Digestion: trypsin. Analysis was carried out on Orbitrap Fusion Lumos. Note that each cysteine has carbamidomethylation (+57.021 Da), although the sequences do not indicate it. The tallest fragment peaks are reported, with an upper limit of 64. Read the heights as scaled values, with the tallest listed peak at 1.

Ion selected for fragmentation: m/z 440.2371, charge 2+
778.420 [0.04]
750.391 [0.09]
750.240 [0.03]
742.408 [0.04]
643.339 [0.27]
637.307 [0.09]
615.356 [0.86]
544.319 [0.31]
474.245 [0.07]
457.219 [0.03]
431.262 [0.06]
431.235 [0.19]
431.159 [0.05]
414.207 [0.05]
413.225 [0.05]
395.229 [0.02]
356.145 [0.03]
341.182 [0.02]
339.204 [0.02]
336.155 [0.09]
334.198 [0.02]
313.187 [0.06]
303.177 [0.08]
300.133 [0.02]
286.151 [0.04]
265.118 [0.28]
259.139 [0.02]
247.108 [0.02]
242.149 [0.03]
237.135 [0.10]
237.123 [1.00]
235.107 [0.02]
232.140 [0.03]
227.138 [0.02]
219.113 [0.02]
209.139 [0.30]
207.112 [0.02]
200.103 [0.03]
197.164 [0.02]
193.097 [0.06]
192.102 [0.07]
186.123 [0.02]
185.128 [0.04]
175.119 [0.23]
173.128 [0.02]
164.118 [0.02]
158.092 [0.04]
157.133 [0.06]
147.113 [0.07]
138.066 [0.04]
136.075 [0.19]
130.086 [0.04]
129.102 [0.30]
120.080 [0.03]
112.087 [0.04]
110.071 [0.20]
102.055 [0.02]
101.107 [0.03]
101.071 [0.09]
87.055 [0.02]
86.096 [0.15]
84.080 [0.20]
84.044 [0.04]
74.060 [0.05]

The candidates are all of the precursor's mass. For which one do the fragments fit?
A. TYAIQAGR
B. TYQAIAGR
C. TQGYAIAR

Best fit: A
b and y ion matches: 9 for A, 6 for B and 2 for C.

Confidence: very high
Marked peaks: [(74.06, "a1"), (84.04, "imm. Q-NH3"), (86.10, "imm. L/I"), (101.07, "imm. Q"), (112.09, "imm. R-NH3"), (136.08, "imm. Y"), (157.13, "int AI-CO"), (158.09, "y1-NH3"), (175.12, "y1"), (185.13, "int AI"), (200.10, "int QA"), (207.11, "int YA-CO"), (232.14, "y2"), (235.11, "int YA"), (237.12, "a2"), (242.15, "int IQ"), (247.11, "b2-H2O"), (265.12, "b2"), (286.15, "y3-NH3"), (303.18, "y3"), (313.19, "int AIQ"), (336.16, "b3"), (413.23, "y4-H2O"), (414.21, "y4-NH3"), (431.24, "y4"), (544.32, "y5"), (615.36, "y6"), (778.42, "y7")]